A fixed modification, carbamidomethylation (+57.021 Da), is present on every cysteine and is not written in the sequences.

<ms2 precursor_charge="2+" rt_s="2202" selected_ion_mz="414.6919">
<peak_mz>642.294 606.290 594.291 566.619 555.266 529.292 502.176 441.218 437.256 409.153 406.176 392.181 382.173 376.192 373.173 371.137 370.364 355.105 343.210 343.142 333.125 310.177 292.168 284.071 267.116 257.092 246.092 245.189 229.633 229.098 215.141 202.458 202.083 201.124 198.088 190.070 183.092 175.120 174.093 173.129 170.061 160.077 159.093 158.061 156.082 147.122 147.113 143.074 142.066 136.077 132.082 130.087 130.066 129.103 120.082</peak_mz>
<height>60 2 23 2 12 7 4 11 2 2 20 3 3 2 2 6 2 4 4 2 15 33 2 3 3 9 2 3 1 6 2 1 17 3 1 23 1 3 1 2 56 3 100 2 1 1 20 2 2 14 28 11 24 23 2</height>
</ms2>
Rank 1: WSNMYK
Reliability: confident, 99%
Modified residues: none | Elemental formula: C38H53N9O10S | Monoisotopic mass: 827.3636 Da | Matched intensity: 59% | Source protein: Olfactomedin-like protein 2A (OLFML2A, Q68BL7) | Location: 454-459 | Stretches of unproven order: none
Peaks accounted for: 129.103 (y1-H2O), 130.087 (y1-NH3), 136.077 (immonium Y), 147.113 (y1), 159.093 (immonium W), 202.083 (int. SN), 246.092 (int. NM), 292.168 (y2-H2O), 310.177 (y2), 333.125 (int. SNM), 371.137 (b3-NH3), 406.176 (p-NH3(2+)), 409.153 (int. NMY), 441.218 (y3), 502.176 (b4-NH3), 555.266 (y4), 642.294 (y5)

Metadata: Sample organism: Homo sapiens. Conditions of this sample: strain: MDA-MB-231 bone tropic 1833 subclone; material: conditioned medium (secretome); treatment: normoxia (21% oxygen); time: 24 h; medium: serum-free DMEM; method: label-free. Protein cleavage by trypsin. Acquired with HCD fragmentation.